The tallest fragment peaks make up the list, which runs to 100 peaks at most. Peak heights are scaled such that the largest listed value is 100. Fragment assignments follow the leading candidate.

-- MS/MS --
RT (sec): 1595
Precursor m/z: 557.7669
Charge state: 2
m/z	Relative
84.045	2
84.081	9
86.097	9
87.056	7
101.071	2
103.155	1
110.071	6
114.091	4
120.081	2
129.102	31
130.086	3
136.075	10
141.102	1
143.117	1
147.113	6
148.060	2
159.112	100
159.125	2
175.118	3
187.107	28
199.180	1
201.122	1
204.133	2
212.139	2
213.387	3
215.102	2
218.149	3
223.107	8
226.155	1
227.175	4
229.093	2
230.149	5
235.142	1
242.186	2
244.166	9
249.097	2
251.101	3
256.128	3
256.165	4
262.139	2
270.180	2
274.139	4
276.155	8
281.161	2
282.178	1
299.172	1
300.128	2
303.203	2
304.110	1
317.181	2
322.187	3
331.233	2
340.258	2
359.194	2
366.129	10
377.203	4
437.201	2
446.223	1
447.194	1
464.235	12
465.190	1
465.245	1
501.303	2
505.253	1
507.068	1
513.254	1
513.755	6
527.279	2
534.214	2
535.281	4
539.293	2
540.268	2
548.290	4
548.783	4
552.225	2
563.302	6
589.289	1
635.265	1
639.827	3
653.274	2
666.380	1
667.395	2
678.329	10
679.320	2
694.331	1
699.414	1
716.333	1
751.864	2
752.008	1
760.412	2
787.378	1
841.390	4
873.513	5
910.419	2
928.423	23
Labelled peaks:
y1+ +E 148.060
y2+ +K 276.155
y3+ +T 377.203
y4+ +S 464.235
y5+ +V 563.302
y6+ +D 678.329
y7+ +Y 841.390
y8+ +S 928.423
b2+ +SV 187.107
b3+ +S 274.139
b4+ +Y 437.201
b5+ +D 552.225
y3-H2O+ 359.194
y4-H2O+ 446.223
y8-H2O+ 910.419
b3-H2O+ 256.128
b5-H2O+ 534.214
a2+ 159.112
int(TK-H2O) 212.139
int(DV) 215.102
int(SY-CO) 223.107
int(TK) 230.149
int(SY) 251.101
int(STK-H2O) 299.172
int(STK) 317.181
int(SYD) 366.129
imm E-H2O 84.045
imm K-NH3 84.081
imm Y 136.075
Proposed peptide: SVSYDVSTKE
Probability: 99%
Modifications: none | Formula: C47H75N11O20 | Monoisotopic mass: 1113.5190 Da | Mass error: +0.2 ppm | Matched intensity: 58% | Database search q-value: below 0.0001 | Stretches of unproven order: S1-V2

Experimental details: Taxon: Maribacter sp. MAR_2009_72. The peptides result from digestion with trypsin. These are HCD spectra acquired on Q Exactive HF.